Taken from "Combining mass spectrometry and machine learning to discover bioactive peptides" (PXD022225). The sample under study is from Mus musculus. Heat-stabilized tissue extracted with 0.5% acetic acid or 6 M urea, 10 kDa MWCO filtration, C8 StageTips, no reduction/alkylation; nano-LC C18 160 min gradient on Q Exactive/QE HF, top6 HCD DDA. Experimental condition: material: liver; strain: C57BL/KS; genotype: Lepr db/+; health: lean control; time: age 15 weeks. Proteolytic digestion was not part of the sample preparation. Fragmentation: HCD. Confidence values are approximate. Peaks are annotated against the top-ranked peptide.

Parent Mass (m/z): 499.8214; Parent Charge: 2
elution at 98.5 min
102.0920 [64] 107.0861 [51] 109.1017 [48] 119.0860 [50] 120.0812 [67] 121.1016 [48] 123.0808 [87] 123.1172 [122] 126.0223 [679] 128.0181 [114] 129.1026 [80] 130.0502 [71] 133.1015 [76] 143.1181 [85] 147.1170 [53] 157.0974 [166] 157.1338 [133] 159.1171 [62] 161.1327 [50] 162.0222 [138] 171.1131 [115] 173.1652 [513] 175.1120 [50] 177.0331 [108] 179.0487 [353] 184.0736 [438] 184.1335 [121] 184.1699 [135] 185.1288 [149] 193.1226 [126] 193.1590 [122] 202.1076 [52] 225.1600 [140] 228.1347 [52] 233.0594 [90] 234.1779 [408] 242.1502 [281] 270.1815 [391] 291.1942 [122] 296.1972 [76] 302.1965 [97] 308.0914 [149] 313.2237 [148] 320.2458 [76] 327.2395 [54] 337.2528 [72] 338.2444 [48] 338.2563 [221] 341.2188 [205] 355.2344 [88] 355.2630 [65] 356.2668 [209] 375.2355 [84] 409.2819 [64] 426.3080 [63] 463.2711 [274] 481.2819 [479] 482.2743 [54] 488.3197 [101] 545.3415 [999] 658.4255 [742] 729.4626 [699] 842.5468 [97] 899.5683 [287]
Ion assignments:
375.2355 → y3 +RSL
488.3197 → y4 +L
545.3415 → y5 +G
658.4255 → y6 +L
729.4626 → y7 +A
842.5468 → y8 +L
899.5683 → y9 +G
157.0974 → b2 +VG
270.1815 → b3 +L
341.2188 → b4 +A
129.1026 → a2
313.2237 → a4
242.1502 → int. GLA
355.2344 → int. GLAL
Likeliest peptide: VGLALGLRSL (very strong, 99%)
Modified residues: none
Chemical formula: C45H83N13O12
Calculated monoisotopic mass: 997.6284 Da
Error: -0.2 ppm
Matched intensity: 38%
Bond coverage: 7 of 9
Protein match: Transmembrane protein 205 (Tmem205, Q91XE8)
Observed mass: 997.628 Da